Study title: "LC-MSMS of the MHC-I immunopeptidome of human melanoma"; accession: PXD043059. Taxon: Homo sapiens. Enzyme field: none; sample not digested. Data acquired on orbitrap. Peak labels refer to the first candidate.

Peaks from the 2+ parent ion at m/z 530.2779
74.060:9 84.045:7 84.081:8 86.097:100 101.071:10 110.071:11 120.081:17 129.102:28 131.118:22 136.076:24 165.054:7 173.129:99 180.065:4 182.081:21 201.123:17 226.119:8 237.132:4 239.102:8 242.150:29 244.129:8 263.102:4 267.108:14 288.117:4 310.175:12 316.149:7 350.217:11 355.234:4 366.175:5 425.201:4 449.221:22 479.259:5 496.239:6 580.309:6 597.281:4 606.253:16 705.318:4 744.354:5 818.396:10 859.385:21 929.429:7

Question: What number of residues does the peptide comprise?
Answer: 9 residues in total.

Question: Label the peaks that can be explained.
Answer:
- Imm-T, 74.060
- Imm-E-H2O, 84.045
- Imm-L/I, 86.097
- Imm-Q, 101.071
- Imm-H, 110.071
- Imm-Y, 136.076
- y1, 182.081
- y2, 239.102
- b2, 242.150
- internal ETG, 288.117
- internal IVH, 350.217
- b3, 355.234
- internal VHE, 366.175
- internal IVHE, 479.259
- y5, 606.253
- y6, 705.318
- y7, 818.396
- y8-NH3, 929.429

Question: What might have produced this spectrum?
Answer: LQIVHETGY [almost certain, 99%]
Further peaks fit a co-eluting peptide: TVDFTADKY, charge 2, m/z 530.25; its peaks: b2 201.123, y2 310.175, b3 316.149, y3 425.201, y4 496.239, y6 744.354, y7 859.385